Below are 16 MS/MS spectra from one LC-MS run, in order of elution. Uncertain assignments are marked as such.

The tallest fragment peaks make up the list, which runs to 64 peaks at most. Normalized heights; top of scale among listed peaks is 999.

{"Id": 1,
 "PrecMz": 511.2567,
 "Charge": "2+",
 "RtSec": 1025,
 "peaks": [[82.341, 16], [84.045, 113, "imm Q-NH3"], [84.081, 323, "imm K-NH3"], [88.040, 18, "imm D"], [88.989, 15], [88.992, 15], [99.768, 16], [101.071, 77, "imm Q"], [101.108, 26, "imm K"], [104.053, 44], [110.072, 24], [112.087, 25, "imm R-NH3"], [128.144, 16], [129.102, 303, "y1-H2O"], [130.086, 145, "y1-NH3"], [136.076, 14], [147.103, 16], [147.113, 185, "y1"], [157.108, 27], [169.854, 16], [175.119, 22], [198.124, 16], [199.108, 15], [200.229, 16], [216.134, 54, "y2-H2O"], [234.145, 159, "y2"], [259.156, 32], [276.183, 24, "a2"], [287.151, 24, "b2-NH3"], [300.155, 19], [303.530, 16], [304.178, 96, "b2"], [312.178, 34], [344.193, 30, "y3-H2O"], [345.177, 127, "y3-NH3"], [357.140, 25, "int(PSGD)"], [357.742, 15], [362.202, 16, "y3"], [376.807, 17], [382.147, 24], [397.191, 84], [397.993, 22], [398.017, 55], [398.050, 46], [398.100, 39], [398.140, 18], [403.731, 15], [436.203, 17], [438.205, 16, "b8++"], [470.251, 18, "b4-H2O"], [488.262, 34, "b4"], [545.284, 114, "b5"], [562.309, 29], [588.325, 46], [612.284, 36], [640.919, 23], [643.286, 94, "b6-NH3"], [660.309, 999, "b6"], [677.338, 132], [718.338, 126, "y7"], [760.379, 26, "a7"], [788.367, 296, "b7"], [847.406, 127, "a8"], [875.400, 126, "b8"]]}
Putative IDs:
  RFPSGDQSK (prob. 0.99)
Mods: none
Matched intensity: 79%
Backbone bonds with an ion: 6 of 8

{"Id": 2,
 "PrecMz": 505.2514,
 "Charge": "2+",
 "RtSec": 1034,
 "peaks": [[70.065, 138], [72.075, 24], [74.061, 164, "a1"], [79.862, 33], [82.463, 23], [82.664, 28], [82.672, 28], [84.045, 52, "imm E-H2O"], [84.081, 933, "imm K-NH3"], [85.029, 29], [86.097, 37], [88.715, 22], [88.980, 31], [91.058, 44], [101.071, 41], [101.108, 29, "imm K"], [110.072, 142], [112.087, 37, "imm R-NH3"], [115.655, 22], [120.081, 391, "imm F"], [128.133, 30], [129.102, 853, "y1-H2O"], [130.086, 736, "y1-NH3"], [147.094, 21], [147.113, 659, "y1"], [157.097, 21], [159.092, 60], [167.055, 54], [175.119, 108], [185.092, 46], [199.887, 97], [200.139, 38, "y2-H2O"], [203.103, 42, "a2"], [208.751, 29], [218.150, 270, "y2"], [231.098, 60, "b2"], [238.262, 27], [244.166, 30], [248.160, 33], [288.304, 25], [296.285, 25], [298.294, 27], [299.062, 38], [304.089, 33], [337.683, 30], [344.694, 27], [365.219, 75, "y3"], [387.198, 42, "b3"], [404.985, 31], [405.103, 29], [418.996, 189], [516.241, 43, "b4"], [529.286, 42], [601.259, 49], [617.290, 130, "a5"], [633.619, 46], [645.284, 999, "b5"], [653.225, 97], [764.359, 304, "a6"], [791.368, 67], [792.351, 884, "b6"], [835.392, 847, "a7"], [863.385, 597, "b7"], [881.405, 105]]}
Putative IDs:
  TEREEFAK (prob. 0.99)
Mods: none
Matched intensity: 80%
Backbone bonds with an ion: 6 of 7
Protein's organism: Schistosoma mansoni

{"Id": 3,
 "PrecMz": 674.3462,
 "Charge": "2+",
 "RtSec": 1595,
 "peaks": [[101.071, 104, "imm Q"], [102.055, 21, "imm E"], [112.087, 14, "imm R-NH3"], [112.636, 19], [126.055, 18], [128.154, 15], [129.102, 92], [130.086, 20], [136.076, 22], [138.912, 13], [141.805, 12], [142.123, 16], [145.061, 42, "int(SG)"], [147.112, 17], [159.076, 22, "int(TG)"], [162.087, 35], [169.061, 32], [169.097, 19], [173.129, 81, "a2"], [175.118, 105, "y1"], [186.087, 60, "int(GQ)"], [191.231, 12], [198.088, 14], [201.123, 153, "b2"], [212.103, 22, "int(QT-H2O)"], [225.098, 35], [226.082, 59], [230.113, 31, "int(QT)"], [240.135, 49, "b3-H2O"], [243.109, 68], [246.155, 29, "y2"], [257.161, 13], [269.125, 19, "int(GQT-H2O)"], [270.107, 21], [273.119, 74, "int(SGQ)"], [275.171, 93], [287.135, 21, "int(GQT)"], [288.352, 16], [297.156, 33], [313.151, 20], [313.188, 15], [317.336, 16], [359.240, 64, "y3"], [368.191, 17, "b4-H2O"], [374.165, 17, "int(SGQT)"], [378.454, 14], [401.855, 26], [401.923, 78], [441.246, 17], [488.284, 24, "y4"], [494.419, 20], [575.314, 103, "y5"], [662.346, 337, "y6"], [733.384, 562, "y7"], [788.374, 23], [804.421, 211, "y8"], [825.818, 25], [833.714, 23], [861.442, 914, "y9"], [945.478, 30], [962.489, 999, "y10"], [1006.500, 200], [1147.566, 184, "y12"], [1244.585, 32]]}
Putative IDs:
  LSGQTGAASSEIAR (prob. 0.99)
Mods: none
Matched intensity: 78%
Backbone bonds with an ion: 11 of 13
Protein's organism: Schistosoma mansoni

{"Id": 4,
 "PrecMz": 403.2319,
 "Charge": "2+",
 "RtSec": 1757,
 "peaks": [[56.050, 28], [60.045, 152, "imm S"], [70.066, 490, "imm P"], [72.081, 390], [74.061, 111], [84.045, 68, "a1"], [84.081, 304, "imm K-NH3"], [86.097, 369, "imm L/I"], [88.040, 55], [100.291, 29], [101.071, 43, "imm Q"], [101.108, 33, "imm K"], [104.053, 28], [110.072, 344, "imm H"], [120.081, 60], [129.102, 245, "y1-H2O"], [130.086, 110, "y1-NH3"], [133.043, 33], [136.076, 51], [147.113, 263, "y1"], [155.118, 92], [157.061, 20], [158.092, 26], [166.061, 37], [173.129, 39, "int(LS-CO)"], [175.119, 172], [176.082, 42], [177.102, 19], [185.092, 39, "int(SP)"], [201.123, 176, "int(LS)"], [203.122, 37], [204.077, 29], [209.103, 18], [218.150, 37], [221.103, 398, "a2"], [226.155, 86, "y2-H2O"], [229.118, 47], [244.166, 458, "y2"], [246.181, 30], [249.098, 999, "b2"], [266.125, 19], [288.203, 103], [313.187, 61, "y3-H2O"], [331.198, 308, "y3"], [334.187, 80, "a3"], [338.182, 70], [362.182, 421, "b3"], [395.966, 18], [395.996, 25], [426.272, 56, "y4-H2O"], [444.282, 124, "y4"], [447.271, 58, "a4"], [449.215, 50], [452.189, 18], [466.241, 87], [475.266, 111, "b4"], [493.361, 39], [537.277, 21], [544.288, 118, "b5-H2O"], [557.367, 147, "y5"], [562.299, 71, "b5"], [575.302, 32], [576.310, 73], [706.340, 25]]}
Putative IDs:
  (-17.03)-QHILSPK (prob. 0.99)
Mods: cyclisation to pyroglutamate on the N-terminus
Matched intensity: 76%
Backbone bonds with an ion: 5 of 6

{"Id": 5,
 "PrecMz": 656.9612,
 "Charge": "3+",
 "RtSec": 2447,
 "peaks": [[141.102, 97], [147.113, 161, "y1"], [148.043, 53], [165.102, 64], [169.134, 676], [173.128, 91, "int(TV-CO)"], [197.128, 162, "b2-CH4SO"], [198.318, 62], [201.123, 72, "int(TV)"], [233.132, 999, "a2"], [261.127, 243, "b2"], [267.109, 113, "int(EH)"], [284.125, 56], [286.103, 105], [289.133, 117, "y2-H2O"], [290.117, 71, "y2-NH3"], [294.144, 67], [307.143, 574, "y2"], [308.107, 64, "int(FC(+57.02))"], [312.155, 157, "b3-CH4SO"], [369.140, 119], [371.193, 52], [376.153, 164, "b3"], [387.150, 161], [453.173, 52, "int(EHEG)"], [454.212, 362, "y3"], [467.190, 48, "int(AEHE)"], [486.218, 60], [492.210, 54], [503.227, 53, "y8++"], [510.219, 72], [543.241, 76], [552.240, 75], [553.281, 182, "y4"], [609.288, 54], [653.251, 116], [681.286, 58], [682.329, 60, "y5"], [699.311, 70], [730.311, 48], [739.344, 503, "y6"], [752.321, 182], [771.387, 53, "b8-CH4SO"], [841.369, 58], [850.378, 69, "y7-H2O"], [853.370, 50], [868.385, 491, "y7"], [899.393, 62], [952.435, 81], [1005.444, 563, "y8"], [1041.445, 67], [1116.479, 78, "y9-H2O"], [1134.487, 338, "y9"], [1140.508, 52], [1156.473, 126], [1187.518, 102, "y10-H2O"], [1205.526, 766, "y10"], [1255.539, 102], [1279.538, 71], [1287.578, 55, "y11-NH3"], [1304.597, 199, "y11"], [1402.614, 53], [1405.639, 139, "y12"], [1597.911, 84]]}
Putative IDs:
  M(+15.99)LDSTTVAEHEGEVFC(+57.02)K (prob. 0.99)
Mods: oxidation on M1 and carbamidomethylation on C16
Matched intensity: 69%
Backbone bonds with an ion: 14 of 16
Protein's organism: Schistosoma mansoni

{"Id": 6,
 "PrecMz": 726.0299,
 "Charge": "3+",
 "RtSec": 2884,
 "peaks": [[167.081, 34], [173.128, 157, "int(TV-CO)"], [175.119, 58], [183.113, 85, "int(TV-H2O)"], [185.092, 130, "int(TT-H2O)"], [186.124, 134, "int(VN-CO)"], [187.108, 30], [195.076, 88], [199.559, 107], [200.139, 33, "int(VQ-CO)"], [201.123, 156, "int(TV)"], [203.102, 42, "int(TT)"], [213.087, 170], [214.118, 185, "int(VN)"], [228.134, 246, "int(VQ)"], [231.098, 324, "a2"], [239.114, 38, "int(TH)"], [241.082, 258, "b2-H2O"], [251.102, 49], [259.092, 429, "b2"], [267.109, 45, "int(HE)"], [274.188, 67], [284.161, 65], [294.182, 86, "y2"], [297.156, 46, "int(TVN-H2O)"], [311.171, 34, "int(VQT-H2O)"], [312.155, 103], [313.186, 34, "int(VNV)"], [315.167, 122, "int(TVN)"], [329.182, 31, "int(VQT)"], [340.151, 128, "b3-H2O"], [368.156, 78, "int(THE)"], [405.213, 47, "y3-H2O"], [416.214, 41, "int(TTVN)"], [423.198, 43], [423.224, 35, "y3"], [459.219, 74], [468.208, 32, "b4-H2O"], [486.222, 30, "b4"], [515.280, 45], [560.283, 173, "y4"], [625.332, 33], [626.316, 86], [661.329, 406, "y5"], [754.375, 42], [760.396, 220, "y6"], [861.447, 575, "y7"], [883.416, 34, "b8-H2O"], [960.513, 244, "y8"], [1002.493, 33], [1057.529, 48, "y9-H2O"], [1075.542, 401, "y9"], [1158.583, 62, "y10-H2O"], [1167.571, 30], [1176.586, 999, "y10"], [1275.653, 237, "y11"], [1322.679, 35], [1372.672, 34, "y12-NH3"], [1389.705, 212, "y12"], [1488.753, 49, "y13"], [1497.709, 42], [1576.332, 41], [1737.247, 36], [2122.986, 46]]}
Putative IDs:
  EEVQTTVNVTDVTVTHEFK (prob. 0.99)
Mods: none
Matched intensity: 83%
Backbone bonds with an ion: 14 of 18
Protein's organism: Schistosoma mansoni

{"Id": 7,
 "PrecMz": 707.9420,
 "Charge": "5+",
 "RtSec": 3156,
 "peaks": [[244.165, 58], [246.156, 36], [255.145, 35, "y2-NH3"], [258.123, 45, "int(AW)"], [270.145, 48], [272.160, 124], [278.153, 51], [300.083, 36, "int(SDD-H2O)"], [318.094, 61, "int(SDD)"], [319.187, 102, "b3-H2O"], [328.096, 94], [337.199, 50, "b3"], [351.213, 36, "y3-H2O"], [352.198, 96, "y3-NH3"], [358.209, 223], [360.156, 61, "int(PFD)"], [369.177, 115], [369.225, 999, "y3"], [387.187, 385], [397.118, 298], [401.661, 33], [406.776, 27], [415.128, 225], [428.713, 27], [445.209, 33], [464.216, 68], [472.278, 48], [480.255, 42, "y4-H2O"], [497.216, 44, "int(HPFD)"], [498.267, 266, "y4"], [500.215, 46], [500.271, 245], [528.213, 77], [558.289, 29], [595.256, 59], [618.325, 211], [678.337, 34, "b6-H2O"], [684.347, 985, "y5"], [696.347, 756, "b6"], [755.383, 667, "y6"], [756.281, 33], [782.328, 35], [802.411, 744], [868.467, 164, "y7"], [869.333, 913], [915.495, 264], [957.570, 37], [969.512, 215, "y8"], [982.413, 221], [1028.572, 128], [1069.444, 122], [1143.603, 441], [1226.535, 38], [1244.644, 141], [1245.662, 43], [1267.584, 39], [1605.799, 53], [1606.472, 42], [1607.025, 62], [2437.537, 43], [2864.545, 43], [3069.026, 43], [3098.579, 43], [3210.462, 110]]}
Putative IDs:
  AKHPFDPPSGMQKPTVEDTSDDSVTLAWEPPR (prob. 0.90)
Mods: none
Matched intensity: 43%
Backbone bonds with an ion: 8 of 31

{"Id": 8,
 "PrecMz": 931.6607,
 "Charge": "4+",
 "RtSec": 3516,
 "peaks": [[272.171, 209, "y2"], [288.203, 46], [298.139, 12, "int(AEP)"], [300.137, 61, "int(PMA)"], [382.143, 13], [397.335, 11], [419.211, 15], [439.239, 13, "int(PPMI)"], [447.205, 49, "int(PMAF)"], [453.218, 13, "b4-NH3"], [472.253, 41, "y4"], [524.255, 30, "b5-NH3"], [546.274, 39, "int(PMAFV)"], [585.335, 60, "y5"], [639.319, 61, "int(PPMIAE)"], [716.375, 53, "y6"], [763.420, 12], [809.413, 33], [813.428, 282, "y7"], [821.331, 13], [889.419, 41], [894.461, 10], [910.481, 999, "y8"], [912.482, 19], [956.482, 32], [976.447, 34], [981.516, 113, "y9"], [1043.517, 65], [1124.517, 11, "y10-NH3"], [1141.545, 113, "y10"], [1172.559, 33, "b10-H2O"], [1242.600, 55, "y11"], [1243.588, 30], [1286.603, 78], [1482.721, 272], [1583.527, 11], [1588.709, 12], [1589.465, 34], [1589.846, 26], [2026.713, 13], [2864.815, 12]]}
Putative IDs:
  QIPMAFVC(+57.02)DKDRDC(+57.02)SDGEDELTC(+57.02)APPMIAEPR (prob. 0.90)
Mods: carbamidomethylation on C8, carbamidomethylation on C14 and carbamidomethylation on C23
Matched intensity: 73%
Backbone bonds with an ion: 9 of 31

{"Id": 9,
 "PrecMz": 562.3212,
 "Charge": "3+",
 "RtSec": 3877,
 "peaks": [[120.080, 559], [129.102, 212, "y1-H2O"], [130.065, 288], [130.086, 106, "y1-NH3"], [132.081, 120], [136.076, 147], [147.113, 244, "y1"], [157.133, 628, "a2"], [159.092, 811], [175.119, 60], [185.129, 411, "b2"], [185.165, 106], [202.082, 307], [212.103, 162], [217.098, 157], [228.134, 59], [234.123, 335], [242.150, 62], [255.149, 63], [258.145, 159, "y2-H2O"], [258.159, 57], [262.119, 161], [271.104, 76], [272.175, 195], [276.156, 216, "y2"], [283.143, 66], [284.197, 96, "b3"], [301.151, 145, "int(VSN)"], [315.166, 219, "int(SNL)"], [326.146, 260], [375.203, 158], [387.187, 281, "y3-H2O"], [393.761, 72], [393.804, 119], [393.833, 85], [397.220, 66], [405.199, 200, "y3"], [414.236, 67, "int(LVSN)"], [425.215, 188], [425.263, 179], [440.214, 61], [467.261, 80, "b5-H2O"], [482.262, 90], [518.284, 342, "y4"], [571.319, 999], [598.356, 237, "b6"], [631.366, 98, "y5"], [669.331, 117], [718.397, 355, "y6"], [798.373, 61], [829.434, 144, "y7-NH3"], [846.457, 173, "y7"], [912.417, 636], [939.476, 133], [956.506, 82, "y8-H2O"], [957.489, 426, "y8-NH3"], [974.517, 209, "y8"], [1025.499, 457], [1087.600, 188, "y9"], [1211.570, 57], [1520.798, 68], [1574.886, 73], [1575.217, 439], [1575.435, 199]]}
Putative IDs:
  ALVSNLLQQSLIEEK (prob. 0.99)
Mods: none
Matched intensity: 39%
Backbone bonds with an ion: 11 of 14
Protein's organism: Schistosoma mansoni
Further peaks fit a co-eluting peptide: NFLVWINEEDHIR [z=3] - y1 175.119, b2 262.119, b3 375.203, y3 425.263, y5 669.331, y6 798.373, y7 912.417, y8 1025.499

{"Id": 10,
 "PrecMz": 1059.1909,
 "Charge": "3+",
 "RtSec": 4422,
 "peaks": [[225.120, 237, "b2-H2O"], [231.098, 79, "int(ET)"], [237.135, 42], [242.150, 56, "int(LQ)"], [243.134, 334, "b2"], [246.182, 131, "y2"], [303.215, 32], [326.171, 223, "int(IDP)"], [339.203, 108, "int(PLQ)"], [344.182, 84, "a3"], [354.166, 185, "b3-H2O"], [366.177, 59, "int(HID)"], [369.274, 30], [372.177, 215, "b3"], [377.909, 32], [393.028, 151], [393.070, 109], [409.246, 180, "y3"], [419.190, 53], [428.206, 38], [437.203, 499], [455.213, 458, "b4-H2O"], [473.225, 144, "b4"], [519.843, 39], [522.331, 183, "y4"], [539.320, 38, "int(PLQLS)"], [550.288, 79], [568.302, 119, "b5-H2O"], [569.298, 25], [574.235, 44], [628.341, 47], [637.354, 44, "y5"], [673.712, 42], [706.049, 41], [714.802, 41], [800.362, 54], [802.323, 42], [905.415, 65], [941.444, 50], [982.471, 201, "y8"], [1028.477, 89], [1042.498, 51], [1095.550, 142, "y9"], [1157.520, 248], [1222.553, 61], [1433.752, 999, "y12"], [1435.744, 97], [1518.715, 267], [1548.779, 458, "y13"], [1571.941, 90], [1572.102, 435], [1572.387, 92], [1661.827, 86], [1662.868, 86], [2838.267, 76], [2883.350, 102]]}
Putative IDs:
  ELETIESSGINFGHIDPLQLSEEDLYVK (prob. 0.90)
Mods: none
Matched intensity: 58%
Backbone bonds with an ion: 11 of 27

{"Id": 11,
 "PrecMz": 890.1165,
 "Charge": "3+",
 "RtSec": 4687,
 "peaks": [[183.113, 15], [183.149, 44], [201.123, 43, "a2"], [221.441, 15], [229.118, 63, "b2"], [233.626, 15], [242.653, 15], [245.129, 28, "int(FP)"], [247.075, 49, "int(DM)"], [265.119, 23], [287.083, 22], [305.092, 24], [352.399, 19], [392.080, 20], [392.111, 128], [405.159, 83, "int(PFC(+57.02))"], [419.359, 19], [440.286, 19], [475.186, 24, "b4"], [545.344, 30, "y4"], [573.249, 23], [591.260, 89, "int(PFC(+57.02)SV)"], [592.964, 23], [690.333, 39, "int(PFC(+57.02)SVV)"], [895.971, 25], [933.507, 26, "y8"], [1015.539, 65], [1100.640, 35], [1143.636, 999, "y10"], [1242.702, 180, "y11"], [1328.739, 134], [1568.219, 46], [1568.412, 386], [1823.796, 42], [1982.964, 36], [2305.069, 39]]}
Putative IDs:
  LDMDLTFPFC(+57.02)SVVPIATTDELRK (prob. 0.90)
Mods: carbamidomethylation on C10
Matched intensity: 57%
Backbone bonds with an ion: 6 of 22
Protein's organism: Schistosoma mansoni

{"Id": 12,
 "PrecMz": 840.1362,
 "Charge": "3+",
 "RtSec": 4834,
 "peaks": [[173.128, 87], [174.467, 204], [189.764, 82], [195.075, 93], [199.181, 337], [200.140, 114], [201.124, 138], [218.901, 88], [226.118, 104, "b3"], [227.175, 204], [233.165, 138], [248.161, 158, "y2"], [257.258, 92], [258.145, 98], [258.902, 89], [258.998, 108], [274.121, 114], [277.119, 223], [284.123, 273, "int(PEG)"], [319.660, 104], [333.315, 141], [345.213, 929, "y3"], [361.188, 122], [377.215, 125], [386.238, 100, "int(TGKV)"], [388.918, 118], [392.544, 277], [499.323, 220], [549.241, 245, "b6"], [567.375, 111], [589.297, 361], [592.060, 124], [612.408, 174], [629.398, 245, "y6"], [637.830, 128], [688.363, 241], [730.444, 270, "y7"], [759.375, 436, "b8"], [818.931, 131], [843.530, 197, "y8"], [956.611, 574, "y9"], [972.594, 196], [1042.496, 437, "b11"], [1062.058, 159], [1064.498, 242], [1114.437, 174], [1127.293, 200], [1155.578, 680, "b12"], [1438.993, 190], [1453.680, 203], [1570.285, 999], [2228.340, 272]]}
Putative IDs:
  APGGHEPLPEGIFFLLLTGKVPTK (prob. 0.90)
Mods: none
Matched intensity: 39%
Backbone bonds with an ion: 11 of 23
Protein's organism: Schistosoma mansoni
Further peaks fit a co-eluting peptide: IIFELFNDVPDTTR [z=2] - b2 227.175, y3 377.215, y5 589.297, y6 688.363, y9 1064.498

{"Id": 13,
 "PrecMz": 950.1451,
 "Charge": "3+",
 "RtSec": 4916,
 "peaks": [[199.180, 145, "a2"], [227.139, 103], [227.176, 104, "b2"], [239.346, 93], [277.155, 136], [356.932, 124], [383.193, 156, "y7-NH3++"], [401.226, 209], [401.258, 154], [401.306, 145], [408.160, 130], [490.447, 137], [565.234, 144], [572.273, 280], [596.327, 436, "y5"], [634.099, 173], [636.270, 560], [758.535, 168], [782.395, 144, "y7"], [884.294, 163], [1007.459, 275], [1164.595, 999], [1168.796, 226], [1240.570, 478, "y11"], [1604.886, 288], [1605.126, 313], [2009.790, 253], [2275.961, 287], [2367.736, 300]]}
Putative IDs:
  LLGQYLVPAVDYYIQQSDADNHAVR (prob. 0.60)

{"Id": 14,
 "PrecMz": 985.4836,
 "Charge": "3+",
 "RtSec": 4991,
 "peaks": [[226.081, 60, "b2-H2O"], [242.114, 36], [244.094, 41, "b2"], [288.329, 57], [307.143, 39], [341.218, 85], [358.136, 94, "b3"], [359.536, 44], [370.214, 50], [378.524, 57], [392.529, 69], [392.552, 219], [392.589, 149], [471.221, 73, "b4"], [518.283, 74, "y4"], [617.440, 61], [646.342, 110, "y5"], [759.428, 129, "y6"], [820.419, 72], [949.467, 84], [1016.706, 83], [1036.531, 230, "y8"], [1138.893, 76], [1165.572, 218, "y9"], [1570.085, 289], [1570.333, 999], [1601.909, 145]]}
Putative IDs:
  ENNIKPVVDYIDNQFENYLQEELK (prob. 0.90)
Mods: none
Matched intensity: 28%
Backbone bonds with an ion: 8 of 23
Protein's organism: Schistosoma mansoni

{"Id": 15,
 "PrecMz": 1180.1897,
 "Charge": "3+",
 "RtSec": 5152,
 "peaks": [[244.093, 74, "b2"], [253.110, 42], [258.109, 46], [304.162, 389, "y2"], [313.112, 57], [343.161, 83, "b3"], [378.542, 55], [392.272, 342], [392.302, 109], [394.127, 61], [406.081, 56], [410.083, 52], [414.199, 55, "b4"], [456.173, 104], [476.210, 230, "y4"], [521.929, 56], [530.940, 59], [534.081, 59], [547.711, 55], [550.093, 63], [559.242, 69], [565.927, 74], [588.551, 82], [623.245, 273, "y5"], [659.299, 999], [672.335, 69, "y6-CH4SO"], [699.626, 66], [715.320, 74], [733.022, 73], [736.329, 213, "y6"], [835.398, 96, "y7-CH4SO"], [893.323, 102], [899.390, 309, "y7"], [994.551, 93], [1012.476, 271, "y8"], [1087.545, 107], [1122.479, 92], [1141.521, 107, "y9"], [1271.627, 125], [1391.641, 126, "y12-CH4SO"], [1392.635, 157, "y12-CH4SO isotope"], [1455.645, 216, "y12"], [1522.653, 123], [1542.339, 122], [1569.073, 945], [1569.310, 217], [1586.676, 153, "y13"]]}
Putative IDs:
  NEVAQQYLFDASEAEAWMGEQELYLM(+15.99)GDER (prob. 0.90)
Mods: oxidation on M26
Matched intensity: 38%
Backbone bonds with an ion: 12 of 29
Protein's organism: Schistosoma mansoni

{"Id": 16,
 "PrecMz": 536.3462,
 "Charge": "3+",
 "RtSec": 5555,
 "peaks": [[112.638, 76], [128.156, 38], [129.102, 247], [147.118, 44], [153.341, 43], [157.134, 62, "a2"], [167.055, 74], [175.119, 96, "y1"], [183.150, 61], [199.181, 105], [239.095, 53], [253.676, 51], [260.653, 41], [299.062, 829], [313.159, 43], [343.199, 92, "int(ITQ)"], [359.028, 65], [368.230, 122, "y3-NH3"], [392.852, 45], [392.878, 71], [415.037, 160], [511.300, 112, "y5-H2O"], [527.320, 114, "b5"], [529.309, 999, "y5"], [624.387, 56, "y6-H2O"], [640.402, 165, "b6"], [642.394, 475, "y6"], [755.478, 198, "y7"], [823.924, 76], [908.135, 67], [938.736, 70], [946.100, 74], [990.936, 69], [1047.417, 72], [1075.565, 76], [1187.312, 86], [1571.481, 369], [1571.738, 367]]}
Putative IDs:
  LAITQLLVLLGSPIR (prob. 0.90)
Mods: none
Matched intensity: 42%
Backbone bonds with an ion: 6 of 14
Protein's organism: Schistosoma mansoni

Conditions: The sample material stems from Schistosoma mansoni. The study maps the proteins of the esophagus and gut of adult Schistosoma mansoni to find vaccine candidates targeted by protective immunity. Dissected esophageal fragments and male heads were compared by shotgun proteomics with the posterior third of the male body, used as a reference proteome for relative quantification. Sample details: material: esophageal fragment; time: adult, 45 days after mouse infection. Protease: trypsin.